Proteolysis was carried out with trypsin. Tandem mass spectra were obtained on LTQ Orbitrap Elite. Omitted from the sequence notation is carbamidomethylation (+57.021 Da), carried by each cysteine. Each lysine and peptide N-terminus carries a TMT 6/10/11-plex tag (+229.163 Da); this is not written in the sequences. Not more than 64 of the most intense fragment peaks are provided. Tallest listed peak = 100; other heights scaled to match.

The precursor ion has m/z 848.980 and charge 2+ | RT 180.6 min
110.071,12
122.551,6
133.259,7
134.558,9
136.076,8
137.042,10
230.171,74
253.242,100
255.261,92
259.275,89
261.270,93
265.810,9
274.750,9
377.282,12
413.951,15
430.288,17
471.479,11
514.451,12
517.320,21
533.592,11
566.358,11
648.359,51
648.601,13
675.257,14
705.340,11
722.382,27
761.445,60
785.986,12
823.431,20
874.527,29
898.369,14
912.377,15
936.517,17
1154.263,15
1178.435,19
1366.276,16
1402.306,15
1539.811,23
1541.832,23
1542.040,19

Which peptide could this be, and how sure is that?
LSSMLITWCK
Certainty: very strong

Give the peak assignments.
intact tag = 230.17; b2 = 430.29; b3 = 517.32; b4 = 648.36; y3 = 722.38; b5 = 761.45; y4 = 823.43; b6 = 874.53; y5 = 936.52

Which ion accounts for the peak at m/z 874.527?
mz=874.527; ion=b6; description=the first 6 residues (LSSMLI), charge 1+

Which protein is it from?
Sulfhydryl light chain (MGAL_10B035165, A0A8B6BHU6), residues 195 to 204.

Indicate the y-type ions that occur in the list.
y3, y4 and y5.